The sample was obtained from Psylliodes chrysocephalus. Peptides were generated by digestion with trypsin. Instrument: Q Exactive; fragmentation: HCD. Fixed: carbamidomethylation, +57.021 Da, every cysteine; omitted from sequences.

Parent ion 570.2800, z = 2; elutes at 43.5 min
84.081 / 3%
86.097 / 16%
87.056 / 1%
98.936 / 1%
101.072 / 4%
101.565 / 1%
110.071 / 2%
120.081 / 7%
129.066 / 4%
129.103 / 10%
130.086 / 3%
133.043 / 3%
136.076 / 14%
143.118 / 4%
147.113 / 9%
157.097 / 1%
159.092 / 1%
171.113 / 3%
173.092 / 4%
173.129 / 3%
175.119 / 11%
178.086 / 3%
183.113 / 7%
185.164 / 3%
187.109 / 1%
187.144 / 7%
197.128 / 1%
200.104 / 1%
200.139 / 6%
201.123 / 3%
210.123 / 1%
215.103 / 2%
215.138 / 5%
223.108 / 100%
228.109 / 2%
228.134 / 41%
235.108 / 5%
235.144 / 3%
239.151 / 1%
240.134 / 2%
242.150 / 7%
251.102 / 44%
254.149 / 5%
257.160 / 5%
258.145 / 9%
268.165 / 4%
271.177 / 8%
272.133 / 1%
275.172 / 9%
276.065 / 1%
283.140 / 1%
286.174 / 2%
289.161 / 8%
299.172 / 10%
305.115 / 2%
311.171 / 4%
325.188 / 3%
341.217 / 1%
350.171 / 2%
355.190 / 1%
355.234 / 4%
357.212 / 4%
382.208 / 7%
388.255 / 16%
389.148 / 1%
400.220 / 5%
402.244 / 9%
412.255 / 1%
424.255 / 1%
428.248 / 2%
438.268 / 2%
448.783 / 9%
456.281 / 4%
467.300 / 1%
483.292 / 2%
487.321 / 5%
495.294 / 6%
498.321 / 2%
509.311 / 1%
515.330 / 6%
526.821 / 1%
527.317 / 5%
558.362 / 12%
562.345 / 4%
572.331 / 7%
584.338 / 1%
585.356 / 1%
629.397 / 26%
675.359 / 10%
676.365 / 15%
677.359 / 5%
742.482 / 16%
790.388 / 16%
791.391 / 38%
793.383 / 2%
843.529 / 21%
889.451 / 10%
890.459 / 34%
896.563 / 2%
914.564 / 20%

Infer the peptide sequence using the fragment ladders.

The uncharged mass of the precursor at m/z 570.2800 (2+) is 1138.545 Da.

y ladder from the C-terminus, baseline water + proton = 19.018:
y1 175.119: +156.101 = R
y2 289.161: +114.042 = N
y3 402.244: +113.083 = L/I
y4 515.330: +113.086 = L/I
y5 675.359: +160.029 = C(+57.02)
y6 790.388: +115.029 = D
y7 889.451: +99.063 = V
Last y ion to whole peptide (MH+): 250.10 = a mass that would fit S + Y

Reading from the N-terminal end, the b series starts at a proton (1.007):
b2 251.102: +250.095 = a mass that would fit S + Y
b3 350.171: +99.069 = V

Partial sequence: {250.095}VDCLLNR. Mass does not tell L from I, so L stands for either.

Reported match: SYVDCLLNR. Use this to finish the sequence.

250.095: SY, 250.095 by calculation
Its calculated mass is 1138.544 Da, and the precursor gives 1138.545.

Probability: 0.99
Ion assignments:
ion	m/z
y1 +R	175.119
y2 +N	289.161
y3 +L	402.244
y4 +L	515.330
y5 +C	675.359
y6 +D	790.388
y7 +V	889.451
b2 +SY	251.102
b3 +V	350.171
y2-NH3	272.133
a2	223.108
int(LLN)	341.217
int(DCL)	389.148
imm L/I	86.097
imm N	87.056
imm C(cam)	133.043
imm Y	136.076